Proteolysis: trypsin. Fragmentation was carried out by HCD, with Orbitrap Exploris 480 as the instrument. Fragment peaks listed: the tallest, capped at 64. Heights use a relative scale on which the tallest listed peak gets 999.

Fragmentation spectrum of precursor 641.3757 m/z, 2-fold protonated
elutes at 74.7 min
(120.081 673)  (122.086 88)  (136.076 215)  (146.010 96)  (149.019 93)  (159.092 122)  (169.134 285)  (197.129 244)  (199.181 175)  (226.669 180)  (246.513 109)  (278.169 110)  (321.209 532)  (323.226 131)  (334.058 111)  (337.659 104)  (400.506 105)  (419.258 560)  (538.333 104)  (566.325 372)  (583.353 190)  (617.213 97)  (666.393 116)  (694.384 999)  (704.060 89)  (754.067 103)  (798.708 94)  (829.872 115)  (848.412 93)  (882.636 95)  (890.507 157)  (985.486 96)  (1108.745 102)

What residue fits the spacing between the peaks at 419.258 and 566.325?
Gap of 147.067 observed, consistent with residue mass 147.068 for phenylalanine (F).

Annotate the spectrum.
ion	m/z
b1 +(tmtpro)-N	419.258
b2 +F	566.325
b3 +Q	694.384
b5 +PV	890.507
a2	538.333
a3	666.393
PV-CO internal	169.134
PV internal	197.129
Imm-F	120.081

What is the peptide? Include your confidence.
(tmtpro)-NFQPVIIF
Confidence: probable
Next best: none found

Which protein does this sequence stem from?
Exosome RNA helicase MTR4 (MTREX, P42285), residues 385 to 392.

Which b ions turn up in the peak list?
b1, b2, b3 and b5.